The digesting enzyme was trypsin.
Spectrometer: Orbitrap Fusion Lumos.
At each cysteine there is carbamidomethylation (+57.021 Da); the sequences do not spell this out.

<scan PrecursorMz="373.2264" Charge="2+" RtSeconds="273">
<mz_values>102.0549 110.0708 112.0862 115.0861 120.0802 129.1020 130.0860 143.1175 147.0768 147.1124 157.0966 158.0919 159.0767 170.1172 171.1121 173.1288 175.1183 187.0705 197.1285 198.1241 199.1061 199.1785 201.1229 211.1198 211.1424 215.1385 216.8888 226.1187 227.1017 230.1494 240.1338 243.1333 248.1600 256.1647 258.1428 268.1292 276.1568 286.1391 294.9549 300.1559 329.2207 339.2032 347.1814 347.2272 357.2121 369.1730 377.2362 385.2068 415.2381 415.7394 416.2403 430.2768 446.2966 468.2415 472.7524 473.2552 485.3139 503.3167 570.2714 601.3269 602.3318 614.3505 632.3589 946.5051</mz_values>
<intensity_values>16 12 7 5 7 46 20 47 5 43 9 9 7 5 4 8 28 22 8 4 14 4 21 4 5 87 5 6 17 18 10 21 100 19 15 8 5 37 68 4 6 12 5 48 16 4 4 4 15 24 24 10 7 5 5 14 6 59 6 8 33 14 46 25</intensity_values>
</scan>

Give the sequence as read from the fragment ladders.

The 2+ precursor ion, m/z 373.2264, has neutral mass 744.438 Da.

y ladder (C-terminus first), start = water + proton (19.018):
y1 147.1124: +128.0946 = K
y2 248.1600: +101.0476 = T
y3 347.2272: +99.0672 = V
y4 446.2966: +99.0694 = V
y5 503.3167: +57.0201 = G
y6 632.3589: +129.0422 = E
Interval from the last y ion to the full peptide (MH+): 113.09 = L/I

b series, reading in from the N-terminus, initial value a proton (1.007):
b2 243.1333: +242.1260 = a mass that would fit E + L/I, or K + N
b3 300.1559: +57.0226 = G

LEGVVTK, calculated mass 744.438 Da, is the peptide that was matched. The steps do not tell L from I, so the letters chosen there are not shown by the ladders.

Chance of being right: 0.99
Ion assignments: imm E 102.0549 | y(1)-18 129.1020 | y(1)-17 130.0860 | y(1) 147.1124 | GV internal 157.0966 | EG-28 internal 159.0767 | VT-28 internal 173.1288 | EG internal 187.0705 | VT internal 201.1229 | a(2) 215.1385 | y(2)-18 230.1494 | b(2) 243.1333 | y(2) 248.1600 | GVV internal 256.1647 | EGV-18 internal 268.1292 | EGV internal 286.1391 | b(3) 300.1559 | y(3)-18 329.2207 | y(3) 347.2272 | GVVT internal 357.2121 | EGVV internal 385.2068 | y(4) 446.2966 | y(5) 503.3167 | y(6)-18 614.3505 | y(6) 632.3589